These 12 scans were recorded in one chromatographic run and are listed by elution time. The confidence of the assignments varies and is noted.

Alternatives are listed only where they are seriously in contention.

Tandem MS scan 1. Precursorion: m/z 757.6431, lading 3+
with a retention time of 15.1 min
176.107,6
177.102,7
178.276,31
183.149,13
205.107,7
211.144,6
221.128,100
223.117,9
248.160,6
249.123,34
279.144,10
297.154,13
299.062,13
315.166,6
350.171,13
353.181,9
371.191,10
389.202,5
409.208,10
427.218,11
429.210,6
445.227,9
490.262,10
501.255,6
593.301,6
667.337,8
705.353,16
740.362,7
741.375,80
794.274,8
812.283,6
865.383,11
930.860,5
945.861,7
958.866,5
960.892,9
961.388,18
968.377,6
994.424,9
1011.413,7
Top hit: TFTPLSEC(+57.02)TSEEC(+57.02)SQNQTK, carrying an aluminium ion in place of three protons (+23.958 Da) at an undetermined site, 0.40; or other, 0.60
Fragment ions:
a2	221.128
b2	249.123
y6	705.353
int PL-CO	183.149
b3	350.171
y7	865.383
y4	490.262
y8	994.424
y6 2+	353.181
int PL	211.144
y2	248.160
b4-H2O	429.210

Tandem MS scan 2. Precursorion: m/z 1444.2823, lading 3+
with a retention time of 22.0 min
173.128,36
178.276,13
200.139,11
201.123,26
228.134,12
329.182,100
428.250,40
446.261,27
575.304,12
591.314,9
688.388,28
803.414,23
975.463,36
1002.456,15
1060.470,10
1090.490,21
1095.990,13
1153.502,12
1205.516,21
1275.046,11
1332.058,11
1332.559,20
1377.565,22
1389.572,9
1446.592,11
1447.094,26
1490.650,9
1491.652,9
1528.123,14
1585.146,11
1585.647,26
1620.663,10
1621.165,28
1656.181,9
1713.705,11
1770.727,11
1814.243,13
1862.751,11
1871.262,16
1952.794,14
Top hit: SIQVYNSNNAANYNDDQDDADERDLLGDDDGDDLEK(+42.01)EK, 0.85; or other, 0.15
Matched intensity: 82%; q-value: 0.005; Species: Saccharomyces cerevisiae
Fragment ions:
b3	329.182
b4	428.250
y8	975.463
a2	173.128
y5	688.388
b29 2+	1621.165
y3	446.261
y27 2+ isotope	1585.647
y25 2+ isotope	1447.094
b2	201.123
y6	803.414
y12	1377.565
y9	1090.490
y10	1205.516
y23 2+ isotope	1332.559
y17 2+	1002.456
y26 2+	1528.123
int QV	228.134
y4	575.304
y23 2+	1332.058
y27 2+	1585.146
y25 2+	1446.592
int QV-CO	200.139
y28 2+	1620.663
y29 2+	1656.181
y24 2+	1389.572
b5	591.314
y13 isotope	1491.652
y13	1490.650

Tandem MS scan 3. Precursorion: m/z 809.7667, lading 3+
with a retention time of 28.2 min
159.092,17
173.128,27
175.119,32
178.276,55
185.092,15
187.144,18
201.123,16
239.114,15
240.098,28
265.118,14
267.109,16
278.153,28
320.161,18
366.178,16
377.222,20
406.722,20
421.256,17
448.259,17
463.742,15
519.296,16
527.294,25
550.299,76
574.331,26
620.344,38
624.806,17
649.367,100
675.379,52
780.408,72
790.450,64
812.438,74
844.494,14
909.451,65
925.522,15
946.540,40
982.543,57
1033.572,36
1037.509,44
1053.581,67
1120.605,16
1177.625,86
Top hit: EVM(+15.99)EQQTVTIAKAGIHTTLNAR, 0.90
Matched intensity: 27%; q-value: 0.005; Species: Saccharomyces cerevisiae
Fragment ions:
y7	812.438
y10	1053.581
y9	982.543
y6	675.379
y1	175.119
y5	574.331
y10 2+	527.294
y7 2+	406.722
a2	201.123
y8	925.522

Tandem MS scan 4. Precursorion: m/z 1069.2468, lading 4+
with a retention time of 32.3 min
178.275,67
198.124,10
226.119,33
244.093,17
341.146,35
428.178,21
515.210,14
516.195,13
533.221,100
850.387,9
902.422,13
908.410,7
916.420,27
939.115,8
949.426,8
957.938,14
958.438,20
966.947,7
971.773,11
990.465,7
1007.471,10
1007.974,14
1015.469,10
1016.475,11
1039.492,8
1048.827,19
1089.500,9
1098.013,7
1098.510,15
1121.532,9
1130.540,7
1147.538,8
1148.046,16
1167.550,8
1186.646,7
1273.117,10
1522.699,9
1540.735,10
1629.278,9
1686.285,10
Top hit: HNLRDLENEENE(-18.01)NNKTVYVIHPNC(+57.02)EVLDQLEPQDSS, 0.15; or HNLRDLENEE(-18.01)NENNKTVYVIHPNC(+57.02)EVLDQLEPQDSS, 0.15; or other, 0.70
Fragment ions for the leading candidate:
y5	533.221
int PQD	341.146
int PQ	226.119
b15 2+	916.420
int PQDS	428.178
b16-NH3 2+	958.438
int EN	244.093
b19 2+ isotope	1148.046
b18 2+ isotope	1098.510
b17-NH3 2+	1007.974
b16-H2O 2+	957.938
y5-H2O	515.210
y5-NH3	516.195
b17 2+	1016.475
b28 2+	1686.285
b25 3+	1015.469
int PQ-CO	198.124
b17-H2O 2+	1007.471
b25 2+	1522.699
b18-NH3 2+	1089.500
b9	1121.532
b19 2+	1147.538
b18 2+	1098.013
b16 2+	966.947

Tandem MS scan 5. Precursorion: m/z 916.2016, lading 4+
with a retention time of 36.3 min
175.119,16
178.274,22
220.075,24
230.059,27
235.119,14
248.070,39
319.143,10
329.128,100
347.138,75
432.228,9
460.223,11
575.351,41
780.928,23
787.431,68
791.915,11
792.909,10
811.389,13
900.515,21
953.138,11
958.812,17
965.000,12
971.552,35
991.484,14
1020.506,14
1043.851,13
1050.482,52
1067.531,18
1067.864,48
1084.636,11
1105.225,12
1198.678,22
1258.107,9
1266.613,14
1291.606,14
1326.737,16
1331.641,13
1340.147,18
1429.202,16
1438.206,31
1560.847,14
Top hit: C(+57.02)SVIAAANPVFGQYDVNRDPHQNIALPDSLLSR, carrying an aluminium ion in place of three protons (+23.958 Da) at an undetermined site, 0.40; or other, 0.60
Fragment ions:
b3-H2O	329.128
b3	347.138
y7	787.431
y5	575.351
b2	248.070
y9	971.552
b2-H2O	230.059
a2	220.075
y14 2+	780.928
y11	1198.678
y8	900.515
y23 2+	1340.147
y12	1326.737
y1	175.119
y14	1560.847
int PH	235.119
y22 2+	1266.613
y23-NH3 2+	1331.641
y10	1084.636
b4	460.223
a3	319.143
y22-NH3 2+	1258.107
a4	432.228

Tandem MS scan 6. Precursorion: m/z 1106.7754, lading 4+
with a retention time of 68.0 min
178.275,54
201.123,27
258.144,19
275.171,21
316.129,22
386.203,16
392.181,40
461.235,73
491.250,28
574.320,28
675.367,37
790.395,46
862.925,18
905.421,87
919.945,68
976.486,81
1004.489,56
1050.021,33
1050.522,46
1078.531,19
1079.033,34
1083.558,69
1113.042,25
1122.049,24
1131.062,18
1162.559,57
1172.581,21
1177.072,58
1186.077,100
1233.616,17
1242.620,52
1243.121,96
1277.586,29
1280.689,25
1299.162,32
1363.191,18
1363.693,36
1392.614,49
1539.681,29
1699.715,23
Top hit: DIYVLDAHRPW(+15.99)NLDNIFGSQIIQC(+57.02)FDDGTVDDTLGEQK, 0.60; or DIYVLDAHRP(+15.99)WNLDNIFGSQIIQC(+57.02)FDDGTVDDTLGEQK, 0.05; or other, 0.35
Fragment ions for the leading candidate:
b20 2+	1186.077
b21 2+ isotope	1243.121
y8	905.421
b16 2+	976.486
y4	461.235
b9	1083.558
b15 2+	919.945
b20-H2O 2+	1177.072
y11	1162.559
y9	1004.489
b21 2+	1242.620
y13	1392.614
b7	790.395
b17 2+ isotope	1050.522
b3	392.181
y6	675.367
b23 2+ isotope	1363.693
b18 2+ isotope	1079.033
b17 2+	1050.021
b22 2+	1299.162
y14	1539.681
y12	1277.586
y5	574.320
b4	491.250
a2	201.123
b19-H2O 2+	1113.042
b19 2+	1122.049
y15	1699.715
y2	275.171
b18 2+	1078.531
y2-NH3	258.144
b23 2+	1363.191
b14 2+	862.925
b21-H2O 2+	1233.616
y3-H2O	386.203

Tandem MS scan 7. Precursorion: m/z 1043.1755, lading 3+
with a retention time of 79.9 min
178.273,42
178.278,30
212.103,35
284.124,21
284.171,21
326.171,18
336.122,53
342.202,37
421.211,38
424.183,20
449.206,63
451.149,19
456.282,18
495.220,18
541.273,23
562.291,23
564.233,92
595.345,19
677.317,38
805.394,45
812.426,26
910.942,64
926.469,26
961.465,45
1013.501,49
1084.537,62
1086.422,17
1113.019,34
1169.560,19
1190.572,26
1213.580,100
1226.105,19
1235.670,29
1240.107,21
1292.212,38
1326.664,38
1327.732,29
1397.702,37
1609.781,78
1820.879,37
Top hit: AC(+47.98)ILDILLSSETPNPDAIEASNGTIQEHK, 0.85; or other, 0.15
Matched intensity: 78%; Species: Saccharomyces cerevisiae
Fragment ions:
y11	1213.580
b5	564.233
y15	1609.781
y17 2+	910.942
b4	449.206
y10	1084.537
b3	336.122
y9	1013.501
y15 2+	805.394
y18 2+	961.465
y12	1326.664
a4	421.211
b6	677.317
y13	1397.702
int ILD	342.202
y17	1820.879
int PN	212.103
y21 2+	1113.019
y8	926.469
y7	812.426
y4	541.273
y2	284.171
int PDA	284.124
int PNPD	424.183
y23 2+	1226.105
y22 2+	1169.560
int PNPDA	495.220

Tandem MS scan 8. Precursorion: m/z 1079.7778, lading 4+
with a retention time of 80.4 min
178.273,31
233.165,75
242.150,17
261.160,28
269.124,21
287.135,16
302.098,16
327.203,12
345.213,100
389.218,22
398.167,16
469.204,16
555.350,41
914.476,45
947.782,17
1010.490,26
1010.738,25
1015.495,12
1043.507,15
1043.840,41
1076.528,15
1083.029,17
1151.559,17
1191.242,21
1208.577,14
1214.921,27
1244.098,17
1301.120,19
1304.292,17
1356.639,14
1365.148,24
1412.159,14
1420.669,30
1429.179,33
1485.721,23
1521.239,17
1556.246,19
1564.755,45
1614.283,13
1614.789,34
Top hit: FLQGTQADDLVSAIQQNANHFT(-18.01)ELFC(+57.02)RAIDNNM(+15.99)PLPTK, 0.20; or FLQGTQADDLVSAIQQNANHFTELFC(+57.02)RAID(-18.01)NNM(+15.99)PLPTK, 0.10; or FLQGTQADDLVSAIQQNANHFTE(-18.01)LFC(+57.02)RAIDNNM(+15.99)PLPTK, 0.05; or other, 0.65
Fragment ions for the leading candidate:
y3	345.213
a2	233.165
y27 2+	1564.755
y27 3+ isotope	1043.840
y5	555.350
y28 2+ isotope	1614.789
y24 2+	1429.179
y24-NH3 2+	1420.669
b2	261.160
y23 2+	1365.148
y25 2+	1485.721
b3	389.218
int QGT-H2O	269.124
y27-NH3 2+	1556.246
y22 2+	1301.120
y21 2+	1244.098
int LQ	242.150
y26 2+	1521.239
y19 2+	1151.559
y18 2+	1083.029
int QGT	287.135
int ADD	302.098
y27 3+	1043.507
b20 2+	1076.528
y23-NH3 2+	1356.639
y20 2+	1208.577
y28 2+	1614.283
y3-H2O	327.203

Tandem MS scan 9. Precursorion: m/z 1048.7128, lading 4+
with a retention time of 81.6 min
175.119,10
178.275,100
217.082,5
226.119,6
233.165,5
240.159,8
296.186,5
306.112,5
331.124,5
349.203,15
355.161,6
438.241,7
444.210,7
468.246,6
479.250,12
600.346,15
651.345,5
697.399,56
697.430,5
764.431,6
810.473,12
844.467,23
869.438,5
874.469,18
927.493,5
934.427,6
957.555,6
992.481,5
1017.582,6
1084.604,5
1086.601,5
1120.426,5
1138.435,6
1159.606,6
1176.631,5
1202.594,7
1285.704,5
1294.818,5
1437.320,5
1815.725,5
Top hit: SENLMDTTMDPPSS(+79.97)M(+15.99)NDALREVVEDETELFPPNLTR picked at isotope +2, 0.35; or SENLMDTTMDPPS(+79.97)SM(+15.99)NDALREVVEDETELFPPNLTR picked at isotope +2, 0.35; or SENLMDTTMDPPSSM(+15.99)NDALREVVEDET(+79.97)ELFPPNLTR picked at isotope +2, 0.05; or other, 0.25
Fragment ions for the leading candidate:
y6	697.399
y7	844.467
y6 2+	349.203
y5	600.346
y1	175.119
b4	444.210
b10	1138.435
y8	957.555
b2	217.082
b10-H2O	1120.426
y9	1086.601
b3	331.124

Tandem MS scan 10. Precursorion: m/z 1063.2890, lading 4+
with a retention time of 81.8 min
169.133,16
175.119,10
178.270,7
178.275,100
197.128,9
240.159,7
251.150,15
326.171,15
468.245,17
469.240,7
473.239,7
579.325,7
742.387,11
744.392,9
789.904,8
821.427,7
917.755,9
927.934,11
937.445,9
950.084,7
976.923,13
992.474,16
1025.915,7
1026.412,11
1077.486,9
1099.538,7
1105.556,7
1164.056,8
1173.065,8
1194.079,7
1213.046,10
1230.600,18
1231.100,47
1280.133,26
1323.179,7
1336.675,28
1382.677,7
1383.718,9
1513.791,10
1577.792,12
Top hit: LAKHLTNLYLEDKPEHISQDDVLPVEFLTM(+15.99)YISYAK, 0.60; or other, 0.40
Fragment ions:
y4	468.245
y8	992.474
y13	1577.792
y13-CH4SO	1513.791
y6	744.392
y9	1105.556

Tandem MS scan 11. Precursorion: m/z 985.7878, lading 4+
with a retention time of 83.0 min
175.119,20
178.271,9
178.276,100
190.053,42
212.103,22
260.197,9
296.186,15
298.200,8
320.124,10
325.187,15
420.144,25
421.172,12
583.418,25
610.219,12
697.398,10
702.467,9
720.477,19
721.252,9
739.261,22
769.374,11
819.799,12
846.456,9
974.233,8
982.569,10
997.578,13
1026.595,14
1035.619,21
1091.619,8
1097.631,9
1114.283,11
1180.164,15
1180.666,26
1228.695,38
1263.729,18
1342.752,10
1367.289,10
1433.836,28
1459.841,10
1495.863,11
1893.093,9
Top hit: YNPNLPVTENIDLPPPLLSRFDLVYLVLDKVDEK picked at isotope +1, 0.55; or other, 0.45
Fragment ions:
y21 2+	1228.695
y12	1433.836
y20 2+ isotope	1180.666
y20 2+	1180.164
y23 2+	1342.752
y7	846.456

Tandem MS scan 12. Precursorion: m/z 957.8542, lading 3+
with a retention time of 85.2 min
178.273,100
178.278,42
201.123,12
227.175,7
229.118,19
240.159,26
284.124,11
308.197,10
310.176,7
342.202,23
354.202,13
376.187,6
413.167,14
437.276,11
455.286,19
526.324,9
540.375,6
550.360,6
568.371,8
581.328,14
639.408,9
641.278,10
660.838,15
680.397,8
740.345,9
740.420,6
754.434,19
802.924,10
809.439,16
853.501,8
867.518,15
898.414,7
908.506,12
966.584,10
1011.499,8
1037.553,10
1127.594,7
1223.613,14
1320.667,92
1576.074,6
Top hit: REVILLADLVDVSKPGEEVEVTGIYK, 0.90
Matched intensity: 42%; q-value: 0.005; Species: Saccharomyces cerevisiae
Fragment ions:
y12	1320.667
int EVI	342.202
int EVIL	455.286
y7	809.439
y12 2+	660.838
y5	581.328
y11	1223.613
int PGEE	413.167
y8	908.506
int PGE	284.124
int PGEEVE	641.278
y9	1037.553
b16 2+	853.501
y6	680.397
y2	310.176

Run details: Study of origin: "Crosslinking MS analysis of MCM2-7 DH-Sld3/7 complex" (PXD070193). The biological material was derived from Saccharomyces cerevisiae. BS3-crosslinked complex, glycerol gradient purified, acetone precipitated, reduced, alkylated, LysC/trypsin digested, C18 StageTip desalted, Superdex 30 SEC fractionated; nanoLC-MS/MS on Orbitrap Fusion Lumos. Recorded for this sample: run type: fraction series; material: purified MCM2-7 double hexamer-Sld3/Sld7 protein complex; treatment: BS3 crosslinking; dose: 5 mM BS3; extract: tryptic peptides, size exclusion enriched crosslinked peptides; fraction: SEC fraction 5. Protease: trypsin. The mass spectrometer was Orbitrap Fusion Lumos.